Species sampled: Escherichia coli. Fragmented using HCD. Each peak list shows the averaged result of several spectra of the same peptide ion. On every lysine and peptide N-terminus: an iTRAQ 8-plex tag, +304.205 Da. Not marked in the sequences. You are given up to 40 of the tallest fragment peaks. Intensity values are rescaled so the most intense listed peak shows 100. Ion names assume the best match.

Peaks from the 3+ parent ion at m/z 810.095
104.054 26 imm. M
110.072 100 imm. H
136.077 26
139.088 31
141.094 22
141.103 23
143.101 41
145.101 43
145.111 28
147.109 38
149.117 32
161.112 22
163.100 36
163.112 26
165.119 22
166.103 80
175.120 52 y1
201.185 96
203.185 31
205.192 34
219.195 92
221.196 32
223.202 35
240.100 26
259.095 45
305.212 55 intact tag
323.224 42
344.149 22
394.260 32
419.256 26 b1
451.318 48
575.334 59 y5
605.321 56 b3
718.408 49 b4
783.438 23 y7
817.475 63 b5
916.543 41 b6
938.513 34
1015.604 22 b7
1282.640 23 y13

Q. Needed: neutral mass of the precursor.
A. The neutral mass is 2427.263 Da, from (m/z − 1.00728) × 3.

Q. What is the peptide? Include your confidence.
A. NAN[+0.9840]LVVVMGGNAAEAHPVGFR
Estimated confidence: 0.95
Alternatives: -

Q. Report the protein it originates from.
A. Formate dehydrogenase-O major subunit (fdoG, P32176), residues 222 to 242.

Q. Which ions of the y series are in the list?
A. y1, y5, y7 and y13.